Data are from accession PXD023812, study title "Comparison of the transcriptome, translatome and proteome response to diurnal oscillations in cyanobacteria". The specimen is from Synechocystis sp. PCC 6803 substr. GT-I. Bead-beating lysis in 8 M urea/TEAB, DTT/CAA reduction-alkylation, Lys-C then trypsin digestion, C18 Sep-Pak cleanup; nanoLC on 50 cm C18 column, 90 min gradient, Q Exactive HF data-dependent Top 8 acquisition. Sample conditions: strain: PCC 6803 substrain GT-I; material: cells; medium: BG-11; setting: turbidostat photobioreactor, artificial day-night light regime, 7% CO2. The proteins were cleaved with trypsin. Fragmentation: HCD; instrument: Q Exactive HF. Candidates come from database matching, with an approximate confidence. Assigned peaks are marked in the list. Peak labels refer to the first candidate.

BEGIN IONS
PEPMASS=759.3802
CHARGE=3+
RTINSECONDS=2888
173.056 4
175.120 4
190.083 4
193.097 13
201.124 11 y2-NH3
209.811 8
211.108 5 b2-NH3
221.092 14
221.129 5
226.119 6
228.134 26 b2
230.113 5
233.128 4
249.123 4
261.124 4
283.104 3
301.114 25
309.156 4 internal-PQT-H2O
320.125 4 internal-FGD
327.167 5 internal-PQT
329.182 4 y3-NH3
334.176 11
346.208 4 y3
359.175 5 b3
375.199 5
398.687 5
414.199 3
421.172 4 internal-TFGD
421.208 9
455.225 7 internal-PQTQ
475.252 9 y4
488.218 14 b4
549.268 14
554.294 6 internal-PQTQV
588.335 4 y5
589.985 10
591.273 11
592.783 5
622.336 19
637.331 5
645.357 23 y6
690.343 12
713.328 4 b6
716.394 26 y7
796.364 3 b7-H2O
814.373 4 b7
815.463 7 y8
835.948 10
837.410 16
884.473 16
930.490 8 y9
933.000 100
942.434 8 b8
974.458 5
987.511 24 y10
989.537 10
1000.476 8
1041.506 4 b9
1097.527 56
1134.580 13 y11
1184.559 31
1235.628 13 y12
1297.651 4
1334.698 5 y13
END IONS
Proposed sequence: VQMEPQTQVTFGDVAGIEQAK
Est. probability: 99%
Modifications: none | Calculated mass: 2275.1154 Da | Mass error: +1.5 ppm | Intensity explained: 35% | Bond coverage: 16 of 20 | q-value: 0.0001 | Protein: ATP-dependent zinc metalloprotease FtsH 3 (ftsH3, P72991) | Species: Synechocystis sp. | Neutral mass: 2275.119 Da | Order not fixed by the main ion series: V1-Q2, P5-Q6, Q19-K21
Likely also present: GYISPYFVTDAER, 2+, precursor 759.37. Ions: y1 175.12, b2 221.09, b3 334.18, y3 375.20, b4 421.21, y5 591.27, y6 690.34, y7 837.41, y8 1000.48, y9 1097.53, y10 1184.56, y11 1297.65